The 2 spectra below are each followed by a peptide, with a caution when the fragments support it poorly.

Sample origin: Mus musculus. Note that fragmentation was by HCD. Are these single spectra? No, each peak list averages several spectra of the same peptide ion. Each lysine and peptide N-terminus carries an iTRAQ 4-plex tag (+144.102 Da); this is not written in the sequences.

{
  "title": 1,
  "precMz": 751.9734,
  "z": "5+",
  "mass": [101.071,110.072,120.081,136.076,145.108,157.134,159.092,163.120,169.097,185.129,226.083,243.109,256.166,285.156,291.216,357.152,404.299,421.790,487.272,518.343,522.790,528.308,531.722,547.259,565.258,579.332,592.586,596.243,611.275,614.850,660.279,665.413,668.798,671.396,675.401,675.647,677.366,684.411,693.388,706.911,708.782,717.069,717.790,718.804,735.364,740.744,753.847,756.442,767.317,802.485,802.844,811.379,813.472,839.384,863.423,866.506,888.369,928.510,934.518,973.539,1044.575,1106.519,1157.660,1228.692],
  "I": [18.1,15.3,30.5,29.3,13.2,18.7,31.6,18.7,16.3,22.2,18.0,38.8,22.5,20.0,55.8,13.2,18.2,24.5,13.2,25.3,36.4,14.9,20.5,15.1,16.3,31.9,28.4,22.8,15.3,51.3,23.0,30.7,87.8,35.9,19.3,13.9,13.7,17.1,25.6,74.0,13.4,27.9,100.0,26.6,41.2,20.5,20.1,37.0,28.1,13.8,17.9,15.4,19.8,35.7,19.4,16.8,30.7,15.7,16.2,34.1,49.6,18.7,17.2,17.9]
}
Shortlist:
  SRASGS(+79.97)YEEQDVANGINQNVALAIAGNHFNLK	0.45
  SRAS(+79.97)GSYEEQDVANGINQNVALAIAGNHFNLK	0.35
  S(+79.97)RASGSYEEQDVANGINQNVALAIAGNHFNLK	0.15
The doubt is over which residue is modified.
Protein: Dedicator of cytokinesis protein 8 (Dock8, Q8C147)
Fragment assignments (best match): 717.790 = b11 2+ | 668.798 = b11-H3PO4 2+ | 706.911 = y12 2+ | 291.216 = y1 | 614.850 = y10 2+ | 1044.575 = y8 | 243.109 = int(NQ) | 756.442 = y13 2+ | 522.790 = y8 2+ | 671.396 = y11 2+ | 839.384 = b15-H3PO4 2+ | 973.539 = y7 | 579.332 = y9 2+ | 888.369 = b15 2+ | 665.413 = y4 | 120.081 = imm. F | 136.076 = imm. Y | 767.317 = b12 2+ | 518.343 = y3 | 660.279 = b10 2+ | 596.243 = b9 2+ | 256.166 = int(ALA) | 185.129 = int(AL) | 531.722 = b8 2+ | 753.847 = b13-H3PO4 2+ | 285.156 = int(VAN) | 813.472 = y14 2+ | 157.134 = int(AL-CO) | 404.299 = y2 | 101.071 = imm. Q | 802.844 = b13 2+ | 1228.692 = y10 | 1157.660 = y9 | 934.518 = y16 2+ | 110.072 = imm. H | 547.259 = b9-H3PO4 2+ | 528.308 = b4-H2O | 708.782 = b11-H2O 2+ | 145.108 = intact tag | 487.272 = y7 2+ | 357.152 = int(NQN)

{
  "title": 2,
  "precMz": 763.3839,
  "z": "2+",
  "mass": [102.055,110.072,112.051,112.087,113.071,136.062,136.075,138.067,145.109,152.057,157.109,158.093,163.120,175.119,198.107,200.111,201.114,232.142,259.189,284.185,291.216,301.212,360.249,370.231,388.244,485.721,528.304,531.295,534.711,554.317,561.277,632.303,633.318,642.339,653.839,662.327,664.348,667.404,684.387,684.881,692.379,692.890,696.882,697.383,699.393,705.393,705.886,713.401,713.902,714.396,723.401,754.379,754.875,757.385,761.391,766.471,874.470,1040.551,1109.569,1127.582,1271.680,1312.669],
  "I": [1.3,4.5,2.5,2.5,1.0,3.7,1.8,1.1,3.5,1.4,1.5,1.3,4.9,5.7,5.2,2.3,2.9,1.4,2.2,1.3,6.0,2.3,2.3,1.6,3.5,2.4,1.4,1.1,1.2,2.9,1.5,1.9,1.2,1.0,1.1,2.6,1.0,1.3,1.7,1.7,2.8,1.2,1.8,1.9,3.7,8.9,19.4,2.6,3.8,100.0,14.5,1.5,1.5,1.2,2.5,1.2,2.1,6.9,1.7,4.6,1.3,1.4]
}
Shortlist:
  RSPS(+79.97)IVTSNQGR	0.80
  RS(+79.97)PSIVTSNQGR	0.20
The doubt is over which residue is modified.
Protein: Actin filament-associated protein 1-like 1 (Afap1l1, Q8BZI0)
Fragment assignments (best match): 714.396 = p-H3PO4 2+ | 1040.551 = y10-H3PO4 | 175.119 = y1 | 1127.582 = y11-H3PO4 | 145.109 = intact tag | 388.244 = b2 | 554.317 = b4-H3PO4 | 662.327 = y6 | 761.391 = y7 | 112.087 = imm. R-NH3 | 301.212 = b1 | 360.249 = a2 | 874.470 = y8 | 370.231 = b2-H2O | 754.875 = p-NH3 2+ | 561.277 = y5 | 157.109 = y1-H2O | 754.379 = p-H2O 2+ | 232.142 = y2 | 158.093 = y1-NH3 | 667.404 = b5-H3PO4 | 766.471 = b6-H3PO4